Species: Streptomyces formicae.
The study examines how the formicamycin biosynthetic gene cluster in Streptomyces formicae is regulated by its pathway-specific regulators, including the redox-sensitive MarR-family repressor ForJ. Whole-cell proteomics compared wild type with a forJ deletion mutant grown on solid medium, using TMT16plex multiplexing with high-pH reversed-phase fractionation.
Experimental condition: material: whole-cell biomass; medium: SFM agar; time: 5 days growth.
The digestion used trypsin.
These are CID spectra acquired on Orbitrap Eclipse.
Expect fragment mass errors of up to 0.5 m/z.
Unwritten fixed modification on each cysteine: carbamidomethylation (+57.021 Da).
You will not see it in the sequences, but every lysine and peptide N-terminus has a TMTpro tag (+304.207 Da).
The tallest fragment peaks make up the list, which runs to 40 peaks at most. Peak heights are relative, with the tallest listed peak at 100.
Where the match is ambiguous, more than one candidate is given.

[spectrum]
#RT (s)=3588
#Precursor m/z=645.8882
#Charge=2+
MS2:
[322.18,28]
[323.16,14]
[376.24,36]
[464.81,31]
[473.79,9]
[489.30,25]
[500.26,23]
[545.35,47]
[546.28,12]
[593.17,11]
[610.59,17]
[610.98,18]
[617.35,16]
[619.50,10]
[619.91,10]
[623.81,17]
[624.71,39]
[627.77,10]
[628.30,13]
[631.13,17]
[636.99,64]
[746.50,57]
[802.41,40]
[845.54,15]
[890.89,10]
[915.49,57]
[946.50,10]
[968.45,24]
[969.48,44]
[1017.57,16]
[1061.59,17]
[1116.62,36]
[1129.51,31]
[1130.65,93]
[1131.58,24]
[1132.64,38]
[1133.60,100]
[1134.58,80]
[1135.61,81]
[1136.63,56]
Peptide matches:
  ALGAEVTAVR - 99%
Matched intensity: 32%
Backbone bonds with an ion: 8 of 9
Taxon: Streptomyces formicae
Precursor neutral mass: 1289.762 Da
Residues the ladder does not order: G3-A4
Peaks accounted for: 376.24 [b1+], 489.30 [b2+], 545.35 [y5+], 617.35 [b4+], 636.99 [prec-H2O++], 746.50 [b5+], 802.41 [y8+], 845.54 [b6+], 915.49 [y9+], 946.50 [b7+], 1017.57 [b8+], 1116.62 [b9+]